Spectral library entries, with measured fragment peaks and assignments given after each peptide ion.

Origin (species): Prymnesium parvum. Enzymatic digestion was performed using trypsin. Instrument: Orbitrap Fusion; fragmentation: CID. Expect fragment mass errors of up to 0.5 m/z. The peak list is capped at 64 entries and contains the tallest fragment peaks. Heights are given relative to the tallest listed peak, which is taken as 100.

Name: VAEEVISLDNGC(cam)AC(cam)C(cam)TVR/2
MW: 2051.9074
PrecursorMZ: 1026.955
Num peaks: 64
375.2 7 y3
429.2 15 b4
528.3 32 b5
535.2 27 y4
542.2 17
543.4 5
596.3 6
597.2 10
613.3 7 a6
641.5 38 b6
695.3 31 y5
696.3 12 y5 isotope
710.5 21 b7-H2O
711.2 9
728.4 12 b7
755.3 6
766.4 23 y6
823.5 34 b8-H2O
841.4 19 b8
861.3 9
883.5 10
909.4 7 y7-NH3
909.9 17
910.5 9
926.5 13 y7
956.6 6 b9
963.8 7
972.5 8
983.3 36 y8
984.5 10 y8 isotope
1009.1 6
1018.0 18 parent-H2O 2+
1018.6 8
1070.5 9 b10
1097.5 28 y9
1098.4 15 y9 isotope
1135.6 6
1195.3 10 y10-NH3
1212.4 65 y10
1212.8 19
1213.5 20
1233.4 7
1260.7 37
1261.6 10
1308.6 6 y11-NH3
1325.6 31 y11
1326.4 7 y11 isotope
1326.8 11
1340.6 8 b13-H2O
1358.7 16 b13
1394.8 8 y12-H2O
1395.7 11 y12-NH3
1412.6 100 y12
1413.6 49 y12 isotope
1433.8 7
1494.7 6
1501.6 8 b14-NH3
1508.4 6
1518.8 10 b14
1525.6 27 y13
1526.7 22 y13 isotope
1860.7 7 b17-H2O
1861.7 6
1878.8 9 b17
Probability: 0.99

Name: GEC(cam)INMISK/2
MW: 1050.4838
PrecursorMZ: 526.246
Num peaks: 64
179.1 14
187.0 14 b2
219.2 30
233.1 15
234.2 22 y2
242.2 40
247.1 44
248.2 9
261.0 10
266.0 66
293.2 7
318.2 9
347.1 31 b3
348.2 10
369.2 12
370.2 13
395.7 56
396.2 25
404.2 27
404.8 22
410.1 12
432.1 8 a4
433.2 30 y7 2+
460.2 11 b4
460.7 8
464.1 9
469.2 8
469.7 17
472.4 9
477.1 8
478.2 14 y4
499.2 9
501.8 10
503.9 10
507.2 11
507.7 10
508.2 100
508.6 20
509.0 17
514.3 9
516.7 56
517.2 81 parent-H2O 2+
517.7 12
520.0 18
583.2 18
592.3 39 y5
611.2 13
681.9 11
682.4 20
705.4 30 y6
733.3 11
790.2 8
790.6 7
791.2 9
804.4 99
805.5 24
808.5 8
810.3 81
817.3 7
818.4 17 b7
865.4 38 y7
904.5 10
905.4 19 b8
938.4 10
Probability: 0.99

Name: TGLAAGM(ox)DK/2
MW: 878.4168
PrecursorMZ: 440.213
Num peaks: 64
149.0 2
159.1 5 b2
175.1 2
185.2 4
186.2 1
200.2 1
205.2 1
213.2 3
214.3 1
227.1 4
244.2 3
262.1 2 y2
272.1 17 b3
279.1 4
298.2 1
315.3 2
325.2 2
341.2 1
343.2 16 b4
346.7 1
347.3 100
348.0 2
348.3 2
350.2 3
350.7 2
361.2 6 y7 2+
369.3 2
374.0 1
386.3 3 a5
396.2 4 b5-H2O
403.5 2
408.1 4
409.3 2
412.5 1
414.2 11 b5
416.3 2
418.2 2
421.7 2
422.2 7
423.1 1
425.3 2
426.2 2
428.4 2
430.7 23
431.2 29 parent-H2O 2+
431.7 3
433.8 5
434.2 4
466.1 22 y4
520.3 6
520.8 3
536.8 1
537.3 29 y5
607.9 2
608.3 37 y6
665.4 2
666.3 5
667.4 3
679.4 2
694.3 3
705.4 3 a8
721.4 8 y7
733.2 3 b8
778.4 1
Probability: 0.99

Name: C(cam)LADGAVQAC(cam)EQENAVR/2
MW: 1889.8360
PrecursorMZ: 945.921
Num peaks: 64
345.3 17 y3 or b3
459.3 11 y4
460.1 6
544.0 9
553.3 6
559.4 6
571.2 14 y5-NH3 or b6-NH3
588.2 24 b6 or y5
589.4 14
590.4 6
603.3 6
653.2 6
687.2 9 b7
687.6 15
688.3 14 y12 2+
809.9 12
815.5 15 b8
816.4 7 b8 isotope
832.1 7
845.8 6
848.0 7
859.0 7
866.8 10
867.3 6
870.6 6
882.6 6
885.6 9
886.5 20 b9
891.4 6
910.3 7
913.3 9
928.6 50
929.1 6
937.4 11
937.8 21
1005.4 25 y8
1006.5 29
1007.5 15
1046.5 8 b10
1076.4 27 y9
1077.5 33
1078.3 17
1164.6 7
1176.8 8
1178.5 7
1187.4 7 y10-NH3
1188.5 14
1203.9 7
1204.6 22 y10
1205.6 100
1206.4 13
1303.5 16 y11 or b12
1304.6 39
1305.5 23
1375.7 7
1431.5 9 y13
1432.5 14 b13
1433.6 9 b13 isotope
1546.8 7
1547.8 23
1548.6 9
1618.9 13
1619.6 9
1717.6 8
Probability: 0.99

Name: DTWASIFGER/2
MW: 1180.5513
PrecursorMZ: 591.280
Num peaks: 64
175.2 8 y1
189.1 6 a2
199.3 5
217.1 10 b2
303.1 5
304.3 12 y2
357.2 3
361.2 56 y3
381.2 3
385.1 34 b3-H2O
403.1 29 b3
416.2 3
425.1 4
426.2 7
430.1 5
456.2 11 b4-H2O
474.2 59 b4
474.8 3
478.3 4
483.2 42 y8 2+
483.7 5
484.2 3
498.4 3
503.2 3
508.3 96 y4
508.8 7
514.3 5
528.2 5
543.3 11 b5-H2O
551.7 3
556.5 5
561.2 17 b5
561.7 4
573.2 24
576.3 4
581.7 3
582.2 71 parent-H2O 2+
582.8 3
584.8 6
585.2 5
612.4 3
616.2 4
621.4 37 y5
621.8 5
635.0 5
638.4 10
641.3 3
656.4 50 b6-H2O
674.4 24 b6
690.4 4 y6-H2O
708.4 100 y6
716.5 5
779.5 81 y7
780.2 3
786.2 3
803.5 13 b7-H2O
821.4 37 b7
860.5 4
878.2 3
878.5 4 b8
955.6 6
965.5 24 y8
1007.5 4 b9
1007.8 3
Probability: 0.99

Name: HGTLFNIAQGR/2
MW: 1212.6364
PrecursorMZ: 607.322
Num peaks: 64
195.1 14 b2
207.1 5
214.2 4 y2-H2O
215.1 4
221.1 8
232.1 7 y2
234.0 5
295.1 11
296.1 11
315.3 7
369.2 8
397.1 6
409.2 7 b4
431.4 7 y4
443.2 5
464.6 4
483.2 4
484.3 6
491.6 4
492.3 40
493.2 8
493.8 8
511.8 11
529.8 4
532.8 6
544.3 5 y5
546.4 18
549.7 4
550.6 10
555.3 49
556.3 7
562.4 5
571.3 5
577.4 4
580.8 8
585.3 4
589.3 7
589.8 45
590.3 9
590.7 8
596.1 8
598.3 80 parent-H2O 2+
598.8 100
601.7 9
644.4 10
658.3 8 y6
718.4 5
731.5 10
805.5 14 y7
806.4 5 y7 isotope
818.4 16
900.5 14
918.6 9 y8
965.5 21 b9-NH3
983.5 8
1001.5 6 y9-H2O
1002.6 6 y9-NH3
1015.5 9
1019.6 23 y9
1022.2 7
1022.7 9 b10-NH3
1076.6 8 y10
1077.0 5
1077.7 8
Probability: 0.99